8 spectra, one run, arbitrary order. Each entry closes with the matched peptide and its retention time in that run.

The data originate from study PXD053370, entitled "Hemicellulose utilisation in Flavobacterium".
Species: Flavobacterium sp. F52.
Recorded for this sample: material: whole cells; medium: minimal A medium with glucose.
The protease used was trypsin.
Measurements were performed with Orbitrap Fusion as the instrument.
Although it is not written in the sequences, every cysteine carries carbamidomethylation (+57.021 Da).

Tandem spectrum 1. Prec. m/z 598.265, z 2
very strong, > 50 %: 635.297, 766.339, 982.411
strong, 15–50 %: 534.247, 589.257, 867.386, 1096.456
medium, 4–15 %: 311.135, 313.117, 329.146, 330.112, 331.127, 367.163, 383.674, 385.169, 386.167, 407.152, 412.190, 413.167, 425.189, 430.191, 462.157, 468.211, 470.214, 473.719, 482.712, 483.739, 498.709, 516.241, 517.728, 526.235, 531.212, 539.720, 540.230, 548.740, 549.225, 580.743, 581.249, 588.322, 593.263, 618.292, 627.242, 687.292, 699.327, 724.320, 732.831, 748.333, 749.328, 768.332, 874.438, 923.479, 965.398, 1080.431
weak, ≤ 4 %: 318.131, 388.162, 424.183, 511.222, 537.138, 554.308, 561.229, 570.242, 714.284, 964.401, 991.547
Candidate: VNDTMTETER - 99%
Fragment assignments:
ion	m/z
y4	534.247
y5	635.297
y6	766.339
y6 2+	383.674
y7	867.386
y8	982.411
y9	1096.456
y9 2+	548.740
b3	329.146
b4	430.191
b5	561.229
y4-H2O	516.241
y6-H2O	748.333
y7-H2O 2+	425.189
y8-H2O	964.401
y8-NH3	965.398
y8-H2O 2+	482.712
y9-H2O 2+	539.720
b3-H2O	311.135
b4-H2O	412.190
b4-NH3	413.167
parent-H2O 2+	589.257
Retention time: 13.0 min

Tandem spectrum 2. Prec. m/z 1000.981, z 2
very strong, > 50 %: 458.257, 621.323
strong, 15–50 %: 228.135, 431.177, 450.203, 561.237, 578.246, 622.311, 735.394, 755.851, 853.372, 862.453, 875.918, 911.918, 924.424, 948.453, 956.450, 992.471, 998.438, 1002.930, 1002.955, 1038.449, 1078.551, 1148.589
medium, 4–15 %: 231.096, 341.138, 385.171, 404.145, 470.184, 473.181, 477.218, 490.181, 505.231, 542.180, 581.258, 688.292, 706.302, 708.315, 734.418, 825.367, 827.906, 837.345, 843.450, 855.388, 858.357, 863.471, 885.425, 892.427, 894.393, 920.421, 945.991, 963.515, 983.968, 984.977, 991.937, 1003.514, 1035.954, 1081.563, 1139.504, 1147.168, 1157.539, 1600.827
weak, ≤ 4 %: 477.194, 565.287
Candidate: AFETEQFANTQLYPDVK - 99%
Fragment assignments:
ion	m/z
y4	458.257
y5	621.323
y6	734.418
y7	862.453
y8	963.515
y10	1148.589
b5	578.246
b6	706.302
b7	853.372
b8	924.424
b9	1038.449
b10	1139.504
y16-H2O 2+	956.450
b6-H2O	688.292
parent-NH3 2+	992.471
Retention time: 36.6 min

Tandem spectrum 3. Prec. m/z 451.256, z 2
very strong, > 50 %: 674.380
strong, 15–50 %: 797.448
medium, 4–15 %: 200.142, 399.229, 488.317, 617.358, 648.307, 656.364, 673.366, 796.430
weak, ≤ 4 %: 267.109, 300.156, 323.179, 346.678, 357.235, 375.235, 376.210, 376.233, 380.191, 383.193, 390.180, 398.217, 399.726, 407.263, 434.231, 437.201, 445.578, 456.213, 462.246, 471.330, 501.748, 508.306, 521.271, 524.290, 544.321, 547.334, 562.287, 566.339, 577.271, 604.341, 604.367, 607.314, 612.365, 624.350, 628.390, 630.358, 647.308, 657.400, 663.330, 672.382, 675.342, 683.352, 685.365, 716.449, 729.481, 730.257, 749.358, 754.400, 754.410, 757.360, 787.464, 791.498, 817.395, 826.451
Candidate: NIGEITVR - 99%
Fragment assignments:
ion	m/z
y3	375.235
y4	488.317
y5	617.358
y6	674.380
y7	787.464
y6-H2O	656.364
int(IGE)	300.156
Likely also present: NIEHLFK, charge 2, m/z 450.75; its peaks: y3 407.263, y4 544.321, b5 607.314, y5 673.366
Retention time: 22.2 min

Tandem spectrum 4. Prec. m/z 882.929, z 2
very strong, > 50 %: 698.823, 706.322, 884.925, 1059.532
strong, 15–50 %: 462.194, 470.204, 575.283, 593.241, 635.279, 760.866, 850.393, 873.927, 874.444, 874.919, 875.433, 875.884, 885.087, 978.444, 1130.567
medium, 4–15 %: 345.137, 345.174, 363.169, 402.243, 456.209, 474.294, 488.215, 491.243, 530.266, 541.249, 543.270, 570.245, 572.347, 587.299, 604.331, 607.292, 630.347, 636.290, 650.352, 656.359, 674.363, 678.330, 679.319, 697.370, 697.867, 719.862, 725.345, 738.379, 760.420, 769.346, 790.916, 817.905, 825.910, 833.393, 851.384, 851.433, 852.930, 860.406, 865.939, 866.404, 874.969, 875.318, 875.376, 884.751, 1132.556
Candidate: MLAGDFAPDSGVISQEK - 99%
Fragment assignments:
ion	m/z
y4	491.243
y5	604.331
y7	760.420
y10	1059.532
y10 2+	530.266
y11	1130.567
y14 2+	725.345
y15 2+	760.866
b5	488.215
b6	635.279
b7	706.322
y5-NH3	587.299
b5-H2O	470.204
a6	607.292
a7	678.330
parent-H2O 2+	873.927
int(PDSGV)	456.209
Retention time: 33.4 min

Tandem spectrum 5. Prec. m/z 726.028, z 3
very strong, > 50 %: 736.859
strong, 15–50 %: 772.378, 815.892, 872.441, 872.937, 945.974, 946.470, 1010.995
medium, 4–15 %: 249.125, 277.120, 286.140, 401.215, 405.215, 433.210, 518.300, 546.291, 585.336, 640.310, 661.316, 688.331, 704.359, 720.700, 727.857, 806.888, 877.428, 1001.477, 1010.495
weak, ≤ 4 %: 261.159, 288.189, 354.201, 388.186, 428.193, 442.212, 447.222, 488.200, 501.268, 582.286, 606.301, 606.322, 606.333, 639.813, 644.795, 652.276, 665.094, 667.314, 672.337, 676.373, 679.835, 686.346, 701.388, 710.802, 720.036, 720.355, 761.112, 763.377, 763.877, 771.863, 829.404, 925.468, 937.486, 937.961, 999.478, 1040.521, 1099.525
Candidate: GVEFLSAPPHTYYEAIPER - 99%
Fragment assignments:
ion	m/z
y3	401.215
y5	585.336
y7	877.428
y8	1040.521
y10 2+	639.813
y11 2+	688.331
y12 2+	736.859
y13 2+	772.378
y14 2+	815.892
y15 2+	872.441
y16 2+	945.974
y17 2+	1010.495
b3	286.140
b4	433.210
b5	546.291
b7	704.359
b18 2+	1001.477
y11-NH3 2+	679.835
y12-H2O 2+	727.857
y13-H2O 2+	763.377
y13-NH3 2+	763.877
y14-H2O 2+	806.888
b7-H2O	686.346
a4	405.215
a5	518.300
parent-H2O 3+	720.036
parent-NH3 3+	720.355
int(EF-CO)	249.125
int(FL)	261.159
int(EF)	277.120
y15 2+ isotope	872.937
y16 2+ isotope	946.470
y17 2+ isotope	1010.995
Retention time: 36.8 min

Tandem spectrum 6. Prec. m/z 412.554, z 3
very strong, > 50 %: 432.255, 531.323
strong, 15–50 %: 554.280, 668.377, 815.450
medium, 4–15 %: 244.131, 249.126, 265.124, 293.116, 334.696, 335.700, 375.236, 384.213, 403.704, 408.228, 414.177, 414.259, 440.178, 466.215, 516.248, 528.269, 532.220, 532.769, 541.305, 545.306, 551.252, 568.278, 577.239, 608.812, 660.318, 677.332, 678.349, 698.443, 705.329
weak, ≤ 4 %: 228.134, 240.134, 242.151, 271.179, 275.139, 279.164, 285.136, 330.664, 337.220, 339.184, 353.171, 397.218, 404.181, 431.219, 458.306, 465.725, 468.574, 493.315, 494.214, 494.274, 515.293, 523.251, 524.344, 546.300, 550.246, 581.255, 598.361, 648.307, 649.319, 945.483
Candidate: KYEFHVGSIR - 99%
Fragment assignments:
ion	m/z
y3	375.236
y4	432.255
y5	531.323
y6	668.377
y6 2+	334.696
y7	815.450
y7 2+	408.228
y9 2+	554.280
b4	568.278
b5	705.329
b5 2+	353.171
b7 2+	431.219
y2-NH3	271.179
b2-NH3	275.139
b3-NH3	404.181
b4-NH3	551.252
b8-H2O 2+	465.725
b8-NH3 2+	466.215
int(FH)	285.136
int(EFH)	414.177
int(YEF)	440.178
int(YEFH)	577.239
Retention time: 21.8 min

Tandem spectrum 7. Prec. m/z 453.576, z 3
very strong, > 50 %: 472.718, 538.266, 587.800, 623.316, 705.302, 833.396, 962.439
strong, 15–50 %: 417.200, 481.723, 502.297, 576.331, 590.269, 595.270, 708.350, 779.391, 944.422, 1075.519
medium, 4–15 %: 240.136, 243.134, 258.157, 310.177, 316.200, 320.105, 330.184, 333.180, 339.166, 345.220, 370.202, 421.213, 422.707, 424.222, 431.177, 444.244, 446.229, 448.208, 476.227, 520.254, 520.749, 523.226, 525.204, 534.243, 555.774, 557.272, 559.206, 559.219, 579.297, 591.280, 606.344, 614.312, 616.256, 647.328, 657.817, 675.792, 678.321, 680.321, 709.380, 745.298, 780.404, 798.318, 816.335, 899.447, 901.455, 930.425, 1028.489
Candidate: IAVIEKDNEEAK - 99%
Fragment assignments:
ion	m/z
y4	476.227
y5	590.269
y6	705.302
y7	833.396
y7 2+	417.200
y8	962.439
y8 2+	481.723
y9	1075.519
y9 2+	538.266
y10 2+	587.800
y11 2+	623.316
y8-H2O	944.422
y8-H2O 2+	472.718
y11-H2O 2+	614.312
int(IE)	243.134
Retention time: 14.4 min

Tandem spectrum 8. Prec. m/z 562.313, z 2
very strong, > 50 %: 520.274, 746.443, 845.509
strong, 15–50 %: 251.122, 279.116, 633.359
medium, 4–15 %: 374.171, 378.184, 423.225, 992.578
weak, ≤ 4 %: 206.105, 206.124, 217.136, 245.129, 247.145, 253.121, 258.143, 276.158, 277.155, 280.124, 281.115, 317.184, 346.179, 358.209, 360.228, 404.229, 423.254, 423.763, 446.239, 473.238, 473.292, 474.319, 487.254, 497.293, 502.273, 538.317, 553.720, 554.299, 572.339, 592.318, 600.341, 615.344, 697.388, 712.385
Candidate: MFVILPFEK - 99%
Fragment assignments:
ion	m/z
y2	276.158
y3	423.225
y4	520.274
y5	633.359
y5 2+	317.184
y6	746.443
y7	845.509
y7 2+	423.254
y8	992.578
b2	279.116
b3	378.184
y2-H2O	258.143
y5-H2O	615.344
a2	251.122
int(PF)	245.129
int(FV)	247.145
int(LPF)	358.209
int(FVI)	360.228
int(PFE)	374.171
int(LPFE)	487.254
Retention time: 43.0 min